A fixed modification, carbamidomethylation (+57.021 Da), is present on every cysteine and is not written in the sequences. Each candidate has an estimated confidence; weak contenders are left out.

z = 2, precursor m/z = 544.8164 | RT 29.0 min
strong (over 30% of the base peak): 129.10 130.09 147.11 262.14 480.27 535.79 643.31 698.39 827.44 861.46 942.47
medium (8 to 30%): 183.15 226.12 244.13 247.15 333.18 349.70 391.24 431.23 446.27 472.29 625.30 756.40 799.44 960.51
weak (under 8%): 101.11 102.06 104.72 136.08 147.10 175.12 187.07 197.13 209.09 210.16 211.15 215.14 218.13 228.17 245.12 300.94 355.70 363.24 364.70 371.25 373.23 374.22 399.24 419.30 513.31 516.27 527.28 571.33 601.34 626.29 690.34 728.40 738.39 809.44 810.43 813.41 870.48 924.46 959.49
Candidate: KVYPETPVR
Est. probability: 99%
Lower-ranked matches: none close
Error: +14.4 ppm | Explained intensity: 20% | Protein: Transcriptional regulator (arxR, A0A1D2LTY7) | Location: 69-77 | Taxon: Brochothrix thermosphacta | Precursor neutral mass: 1087.618 Da | Order taken from the database: K1-V2, P7-V8
Fragment matches:
* 101.11 = a1
* 102.06 = imm. E
* 136.08 = imm. Y
* 175.12 = y1
* 210.16 = b2-H2O
* 211.15 = b2-NH3
* 228.17 = b2
* 349.70 = y6++
* 363.24 = a3
* 371.25 = y3
* 373.23 = b3-H2O
* 374.22 = b3-NH3
* 391.24 = b3
* 431.23 = y7++
* 472.29 = y4
* 601.34 = y5
* 698.39 = y6
* 861.46 = y7

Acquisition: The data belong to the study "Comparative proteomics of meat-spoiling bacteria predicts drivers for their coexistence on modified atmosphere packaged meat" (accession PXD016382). Conditions of this sample: material: bacterial cells; medium: meat simulation medium; time: exponential growth phase. The enzyme used for digestion was trypsin. MS2 spectra: HCD, acquired on Q Exactive HF-X.